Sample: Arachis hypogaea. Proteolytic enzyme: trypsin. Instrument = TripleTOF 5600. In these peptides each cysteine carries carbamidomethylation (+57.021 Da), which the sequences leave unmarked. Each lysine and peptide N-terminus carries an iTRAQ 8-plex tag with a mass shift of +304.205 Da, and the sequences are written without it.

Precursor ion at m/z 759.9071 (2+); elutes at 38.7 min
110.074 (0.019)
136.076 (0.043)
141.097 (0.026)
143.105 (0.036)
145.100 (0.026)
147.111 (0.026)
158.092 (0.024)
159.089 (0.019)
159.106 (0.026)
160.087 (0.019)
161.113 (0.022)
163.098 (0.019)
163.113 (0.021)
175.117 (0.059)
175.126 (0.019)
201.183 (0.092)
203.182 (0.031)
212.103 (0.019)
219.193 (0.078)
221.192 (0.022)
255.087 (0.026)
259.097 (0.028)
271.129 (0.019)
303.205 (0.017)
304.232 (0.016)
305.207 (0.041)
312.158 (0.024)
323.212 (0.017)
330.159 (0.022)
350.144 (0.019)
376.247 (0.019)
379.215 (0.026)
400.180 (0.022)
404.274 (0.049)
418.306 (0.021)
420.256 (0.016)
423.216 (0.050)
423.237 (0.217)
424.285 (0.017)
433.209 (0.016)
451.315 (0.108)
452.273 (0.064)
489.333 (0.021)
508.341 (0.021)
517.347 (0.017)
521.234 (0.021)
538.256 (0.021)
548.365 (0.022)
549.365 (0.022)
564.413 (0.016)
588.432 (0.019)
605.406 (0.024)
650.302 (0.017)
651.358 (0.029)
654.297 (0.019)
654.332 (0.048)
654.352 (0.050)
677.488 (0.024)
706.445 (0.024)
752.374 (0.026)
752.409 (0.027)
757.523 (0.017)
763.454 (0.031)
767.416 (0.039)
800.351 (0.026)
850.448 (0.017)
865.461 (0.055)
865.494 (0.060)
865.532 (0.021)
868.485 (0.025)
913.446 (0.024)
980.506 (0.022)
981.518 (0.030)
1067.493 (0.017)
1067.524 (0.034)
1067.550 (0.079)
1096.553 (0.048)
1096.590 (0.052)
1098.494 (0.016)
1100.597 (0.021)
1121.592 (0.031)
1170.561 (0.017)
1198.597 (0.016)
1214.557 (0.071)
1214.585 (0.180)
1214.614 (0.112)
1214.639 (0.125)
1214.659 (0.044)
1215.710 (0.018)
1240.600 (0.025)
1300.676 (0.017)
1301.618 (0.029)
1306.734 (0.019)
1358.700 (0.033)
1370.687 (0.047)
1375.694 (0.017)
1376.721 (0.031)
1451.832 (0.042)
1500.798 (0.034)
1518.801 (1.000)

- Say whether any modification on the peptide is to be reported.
  No modifications to list.

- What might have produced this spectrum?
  {"FSDITLDTFR": "near certain"}

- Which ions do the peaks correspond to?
  158.092 y1-NH3, 175.117 y1, 423.237 y3, 424.285 a1, 452.273 b1, 521.234 y4-NH3, 538.256 y4, 651.358 y5, 654.332 b3, 767.416 b4, 850.448 b5-H2O, 865.494 y7, 868.485 b5, 980.506 y8, 1067.524 y9, 1096.590 b7, 1518.801 prec

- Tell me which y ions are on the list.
  y1, y3, y4, y5, y7, y8 and y9.

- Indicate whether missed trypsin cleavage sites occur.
  None were missed.